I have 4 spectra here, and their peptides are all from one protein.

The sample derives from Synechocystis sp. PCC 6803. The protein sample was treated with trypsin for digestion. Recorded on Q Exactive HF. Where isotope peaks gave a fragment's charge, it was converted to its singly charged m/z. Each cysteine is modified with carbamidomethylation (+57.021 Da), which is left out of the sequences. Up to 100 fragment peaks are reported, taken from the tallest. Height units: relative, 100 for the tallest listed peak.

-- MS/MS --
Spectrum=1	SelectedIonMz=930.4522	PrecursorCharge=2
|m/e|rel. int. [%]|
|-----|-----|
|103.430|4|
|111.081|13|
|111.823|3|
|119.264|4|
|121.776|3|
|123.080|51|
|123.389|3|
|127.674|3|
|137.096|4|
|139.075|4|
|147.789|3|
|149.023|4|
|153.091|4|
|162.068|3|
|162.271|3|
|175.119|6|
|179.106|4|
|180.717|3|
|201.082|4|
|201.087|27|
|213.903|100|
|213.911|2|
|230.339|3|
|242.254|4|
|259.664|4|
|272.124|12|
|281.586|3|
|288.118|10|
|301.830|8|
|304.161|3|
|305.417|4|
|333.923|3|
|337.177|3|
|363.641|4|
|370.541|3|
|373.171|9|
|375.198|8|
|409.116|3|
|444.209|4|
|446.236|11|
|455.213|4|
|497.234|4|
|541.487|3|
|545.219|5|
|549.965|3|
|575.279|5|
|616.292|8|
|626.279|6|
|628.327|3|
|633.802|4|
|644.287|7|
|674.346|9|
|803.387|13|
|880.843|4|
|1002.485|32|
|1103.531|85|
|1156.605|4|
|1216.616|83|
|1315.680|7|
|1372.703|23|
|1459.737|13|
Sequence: AEAESGVITAQEVEAAER 0.99
Ion assignments: 175.119 y1 | 304.161 y2 | 375.198 y3 | 446.236 y4 | 575.279 y5 | 674.346 y6 | 803.387 y7 | 1002.485 y9 | 1103.531 y10 | 1216.616 y11 | 1315.680 y12 | 1372.703 y13 | 1459.737 y14 | 201.087 b2 | 272.124 b3 | 545.219 b6 | 644.287 b7 | 626.279 b7-H2O | 616.292 a7 | 288.118 int AES | 373.171 int ESGV

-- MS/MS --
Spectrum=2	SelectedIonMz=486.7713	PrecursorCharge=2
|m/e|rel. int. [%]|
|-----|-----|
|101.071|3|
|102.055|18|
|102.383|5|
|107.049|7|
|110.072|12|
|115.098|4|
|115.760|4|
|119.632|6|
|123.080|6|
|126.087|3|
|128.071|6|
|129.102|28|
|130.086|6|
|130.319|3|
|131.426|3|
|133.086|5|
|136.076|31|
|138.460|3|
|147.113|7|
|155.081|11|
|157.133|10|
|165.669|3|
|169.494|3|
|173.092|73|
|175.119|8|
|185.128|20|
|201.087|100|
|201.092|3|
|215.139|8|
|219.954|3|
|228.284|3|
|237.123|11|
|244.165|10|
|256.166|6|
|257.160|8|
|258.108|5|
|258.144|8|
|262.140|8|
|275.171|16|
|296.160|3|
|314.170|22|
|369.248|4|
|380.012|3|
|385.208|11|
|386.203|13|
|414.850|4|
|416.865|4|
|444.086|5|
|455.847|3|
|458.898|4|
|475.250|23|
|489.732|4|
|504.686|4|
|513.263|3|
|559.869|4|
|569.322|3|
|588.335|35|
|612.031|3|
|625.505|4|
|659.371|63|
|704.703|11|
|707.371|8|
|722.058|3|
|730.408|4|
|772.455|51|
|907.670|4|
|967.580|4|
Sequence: AEIALAEQK 0.99
Ion assignments: 147.113 y1 | 275.171 y2 | 475.250 y4 | 588.335 y5 | 659.371 y6 | 772.455 y7 | 201.087 b2 | 314.170 b3 | 385.208 b4 | 129.102 y1-H2O | 130.086 y1-NH3 | 257.160 y2-H2O | 258.144 y2-NH3 | 386.203 y3-H2O | 296.160 b3-H2O | 173.092 a2 | 157.133 int IA-CO | 185.128 int IA | 256.166 int ALA | 258.108 int EQ | 369.248 int IALA | 101.071 Imm-Q | 102.055 Imm-E

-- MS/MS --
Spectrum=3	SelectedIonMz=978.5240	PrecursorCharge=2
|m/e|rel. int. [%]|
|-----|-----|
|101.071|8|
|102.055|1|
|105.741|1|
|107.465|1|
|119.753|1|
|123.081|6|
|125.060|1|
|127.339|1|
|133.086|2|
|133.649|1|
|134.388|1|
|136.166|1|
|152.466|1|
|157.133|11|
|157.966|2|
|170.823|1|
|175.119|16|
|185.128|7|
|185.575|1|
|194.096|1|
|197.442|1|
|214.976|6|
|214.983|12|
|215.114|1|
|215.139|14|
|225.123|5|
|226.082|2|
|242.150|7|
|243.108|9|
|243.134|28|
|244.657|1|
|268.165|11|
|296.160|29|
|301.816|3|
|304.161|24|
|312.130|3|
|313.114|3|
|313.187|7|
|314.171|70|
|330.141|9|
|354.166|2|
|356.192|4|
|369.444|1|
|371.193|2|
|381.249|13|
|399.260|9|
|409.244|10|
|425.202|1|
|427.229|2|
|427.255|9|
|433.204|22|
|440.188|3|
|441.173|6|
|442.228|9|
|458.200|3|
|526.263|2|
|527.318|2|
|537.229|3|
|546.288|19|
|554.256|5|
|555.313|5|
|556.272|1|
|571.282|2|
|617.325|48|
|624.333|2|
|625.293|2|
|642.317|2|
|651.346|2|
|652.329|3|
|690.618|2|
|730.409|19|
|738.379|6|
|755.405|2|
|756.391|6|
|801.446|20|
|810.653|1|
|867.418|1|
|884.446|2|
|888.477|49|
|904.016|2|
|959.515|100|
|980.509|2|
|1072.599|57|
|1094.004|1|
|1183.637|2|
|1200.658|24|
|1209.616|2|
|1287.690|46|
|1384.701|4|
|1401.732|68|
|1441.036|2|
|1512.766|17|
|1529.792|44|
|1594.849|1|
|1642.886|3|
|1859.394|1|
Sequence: ELAIQNSQIASAIALEER 0.99
Ion assignments: 175.119 y1 | 304.161 y2 | 433.204 y3 | 546.288 y4 | 617.325 y5 | 730.409 y6 | 801.446 y7 | 888.477 y8 | 959.515 y9 | 1072.599 y10 | 1200.658 y11 | 1287.690 y12 | 1401.732 y13 | 1529.792 y14 | 1642.886 y15 | 243.134 b2 | 314.171 b3 | 427.255 b4 | 555.313 b5 | 756.391 b7 | 884.446 b8 | 1183.637 y11-NH3 | 1384.701 y13-NH3 | 1512.766 y14-NH3 | 225.123 b2-H2O | 296.160 b3-H2O | 409.244 b4-H2O | 651.346 b6-H2O | 652.329 b6-NH3 | 738.379 b7-H2O | 867.418 b8-NH3 | 980.509 b9-NH3 | 1209.616 b12-NH3 | 102.055 a1 | 215.139 a2 | 399.260 a4 | 527.318 a5 | 157.133 int LA-CO | 185.128 int LA | 215.114 int QN-CO | 242.150 int IQ | 243.108 int QN | 312.130 int QNS-H2O | 313.187 int AIQ | 330.141 int QNS | 356.192 int IQN | 427.229 int AIQN | 458.200 int QNSQ | 101.071 Imm-Q

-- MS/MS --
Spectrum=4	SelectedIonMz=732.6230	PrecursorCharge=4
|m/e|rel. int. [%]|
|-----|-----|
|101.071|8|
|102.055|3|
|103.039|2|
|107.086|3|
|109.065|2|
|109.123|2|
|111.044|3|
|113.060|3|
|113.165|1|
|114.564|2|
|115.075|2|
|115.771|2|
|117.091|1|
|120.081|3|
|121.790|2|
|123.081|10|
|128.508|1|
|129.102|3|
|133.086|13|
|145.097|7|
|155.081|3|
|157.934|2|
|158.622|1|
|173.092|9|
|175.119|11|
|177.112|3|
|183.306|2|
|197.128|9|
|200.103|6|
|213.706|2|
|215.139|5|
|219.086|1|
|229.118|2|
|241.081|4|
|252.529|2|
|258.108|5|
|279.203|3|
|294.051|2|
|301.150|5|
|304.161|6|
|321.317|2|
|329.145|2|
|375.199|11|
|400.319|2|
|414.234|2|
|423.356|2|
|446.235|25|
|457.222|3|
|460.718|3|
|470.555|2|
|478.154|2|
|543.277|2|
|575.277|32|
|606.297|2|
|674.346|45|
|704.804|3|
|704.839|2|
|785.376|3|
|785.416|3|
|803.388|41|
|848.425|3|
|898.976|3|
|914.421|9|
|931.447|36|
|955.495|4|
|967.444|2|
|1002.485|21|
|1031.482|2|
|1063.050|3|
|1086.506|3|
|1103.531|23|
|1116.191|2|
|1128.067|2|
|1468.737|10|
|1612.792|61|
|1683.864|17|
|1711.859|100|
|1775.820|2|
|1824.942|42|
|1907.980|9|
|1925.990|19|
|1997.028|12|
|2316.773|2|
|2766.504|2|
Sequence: ERLEAEALRAEAESGVITAQEVEAAER 0.98
Ion assignments: 175.119 y1 | 304.161 y2 | 375.199 y3 | 446.235 y4 | 575.277 y5 | 674.346 y6 | 803.388 y7 | 931.447 y8 | 1002.485 y9 | 1103.531 y10 | 1468.737 b13 | 1612.792 b15 | 1711.859 b16 | 1824.942 b17 | 1925.990 b18 | 1997.028 b19 | 1063.050 b20++ | 785.376 y7-H2O | 914.421 y8-NH3 | 457.222 y8-H2O++ | 1086.506 y10-NH3 | 1907.980 b18-H2O | 102.055 a1 | 1683.864 a16 | 145.097 int TA-CO | 155.081 int TA-H2O | 173.092 int TA | 197.128 int IT-H2O | 200.103 int AQ | 215.139 int IT | 229.118 int EV | 258.108 int QE | 301.150 int TAQ | 329.145 int AQE | 414.234 int ITAQ | 101.071 Imm-Q

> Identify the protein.
Flotillin family inner membrane protein sll1021 (sll1021, P72929).

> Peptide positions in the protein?
ELAIQNSQIASAIALEER (366-383), AEIALAEQK (418-426), ERLEAEALRAEAESGVITAQEVEAAER (444-470), AEAESGVITAQEVEAAER (453-470).

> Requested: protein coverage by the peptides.
Coverage by residue: 54 of 673 (8%).